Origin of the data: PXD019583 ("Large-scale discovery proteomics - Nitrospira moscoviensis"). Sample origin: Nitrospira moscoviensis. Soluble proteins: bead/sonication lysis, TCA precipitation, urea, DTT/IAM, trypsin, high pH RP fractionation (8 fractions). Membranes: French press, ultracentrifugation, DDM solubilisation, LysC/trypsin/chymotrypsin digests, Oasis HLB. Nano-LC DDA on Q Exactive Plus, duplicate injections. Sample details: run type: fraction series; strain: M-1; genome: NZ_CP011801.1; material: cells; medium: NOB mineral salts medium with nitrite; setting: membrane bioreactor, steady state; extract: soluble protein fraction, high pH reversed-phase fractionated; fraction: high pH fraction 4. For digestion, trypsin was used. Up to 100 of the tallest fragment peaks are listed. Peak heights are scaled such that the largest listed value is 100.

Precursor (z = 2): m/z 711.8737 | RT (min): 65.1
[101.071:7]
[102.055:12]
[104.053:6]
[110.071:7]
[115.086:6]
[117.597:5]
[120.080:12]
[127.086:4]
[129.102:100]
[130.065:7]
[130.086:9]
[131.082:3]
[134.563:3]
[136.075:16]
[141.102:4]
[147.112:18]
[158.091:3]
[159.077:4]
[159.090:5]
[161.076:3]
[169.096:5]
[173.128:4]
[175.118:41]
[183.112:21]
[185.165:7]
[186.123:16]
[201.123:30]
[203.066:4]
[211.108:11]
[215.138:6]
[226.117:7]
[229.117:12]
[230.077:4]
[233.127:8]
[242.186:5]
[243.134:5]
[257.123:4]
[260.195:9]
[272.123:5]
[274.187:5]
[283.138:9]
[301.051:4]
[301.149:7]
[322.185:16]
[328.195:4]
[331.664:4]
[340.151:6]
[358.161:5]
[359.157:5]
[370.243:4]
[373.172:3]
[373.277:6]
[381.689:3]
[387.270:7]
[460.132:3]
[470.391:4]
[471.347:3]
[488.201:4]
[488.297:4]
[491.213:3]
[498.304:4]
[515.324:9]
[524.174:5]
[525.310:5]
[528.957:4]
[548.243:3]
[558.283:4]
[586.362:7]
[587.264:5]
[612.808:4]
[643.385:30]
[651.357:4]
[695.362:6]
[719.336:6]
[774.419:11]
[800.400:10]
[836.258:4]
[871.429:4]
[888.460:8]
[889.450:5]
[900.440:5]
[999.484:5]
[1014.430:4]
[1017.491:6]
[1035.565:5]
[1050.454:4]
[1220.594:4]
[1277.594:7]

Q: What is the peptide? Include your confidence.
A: {"GKDSGLDVYDLIK": "high, 99%"}

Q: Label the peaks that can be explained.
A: 129.102 = y1-H2O, 130.086 = y1-NH3, 136.075 = Imm-Y, 147.112 = y1, 169.096 = b2-NH3, 186.123 = b2, 242.186 = y2-H2O, 260.195 = y2, 283.138 = b3-H2O, 301.149 = b3, 373.277 = y3, 558.283 = b6, 1035.565 = y9, 1220.594 = y11-NH3

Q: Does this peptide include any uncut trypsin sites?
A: Uncut after K2; total 1.